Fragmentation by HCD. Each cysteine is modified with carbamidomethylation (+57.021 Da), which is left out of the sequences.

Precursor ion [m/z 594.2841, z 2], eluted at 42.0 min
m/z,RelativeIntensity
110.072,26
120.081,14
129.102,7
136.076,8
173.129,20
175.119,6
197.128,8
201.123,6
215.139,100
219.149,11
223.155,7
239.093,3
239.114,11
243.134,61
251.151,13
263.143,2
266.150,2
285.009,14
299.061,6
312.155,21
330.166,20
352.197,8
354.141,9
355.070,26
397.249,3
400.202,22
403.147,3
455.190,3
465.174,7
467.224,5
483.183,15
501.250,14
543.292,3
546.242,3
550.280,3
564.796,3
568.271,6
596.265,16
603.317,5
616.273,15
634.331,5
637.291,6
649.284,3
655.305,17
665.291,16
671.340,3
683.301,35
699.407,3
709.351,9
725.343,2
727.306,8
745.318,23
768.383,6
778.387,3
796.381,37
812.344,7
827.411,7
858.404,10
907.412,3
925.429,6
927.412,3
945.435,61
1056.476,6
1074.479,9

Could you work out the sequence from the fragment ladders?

The precursor has m/z 594.2841 and charge 2+, which gives a neutral mass of 1186.554 Da.

Reading from the C-terminal end, the y series starts at water plus a proton (19.018):
y2 263.143: +244.125 = a mass that would fit F + P, or L/I + M
y3 400.202: +137.059 = H
y4 501.250: +101.048 = T
y5 616.273: +115.023 = D
y6 745.318: +129.045 = E
y7 858.404: +113.086 = L/I
y8 945.435: +87.031 = S
y9 1074.479: +129.044 = E
Gap between the last y ion and the whole peptide (MH+): 113.08 = L/I

b series, N-terminal end first, starting from the mass of a proton (1.007):
b2 243.134: +242.127 = a mass that would fit E + L/I, or K + N
b3 330.166: +87.032 = S
b(n) 925.429: +595.263 = a gap (residues unknown)
Delta (MH+ - H2O - last b): 244.12 = a mass that would fit F + P, or L/I + M

Putting the steps together: LESLEDTH[244.125 Da]. This is not a full sequence. I and L are not distinguished.

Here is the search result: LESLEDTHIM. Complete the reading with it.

IM accounts for the 244.125 gap (calc. 244.125).
The peptide's calculated mass is 1186.554 Da.

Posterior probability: 0.99
Labelled peaks:
ion	m/z
a2	215.139
y8	945.435
b2	243.134
imm(H)	110.072
y6	745.318
y3	400.202
b3-H2O	312.155
int(SL-CO)	173.129
b3	330.166
int(EDTH)	483.183
y5	616.273
y4	501.250
int(HI)	251.151
int(TH)	239.114
y7	858.404
y9	1074.479
int(DTH)	354.141
int(THI)	352.197
y6-H2O	727.306
int(HI-CO)	223.155
b8	925.429
int(SL)	201.123
y9-H2O	1056.476
int(DTHI)	467.224
b8-H2O	907.412
y2	263.143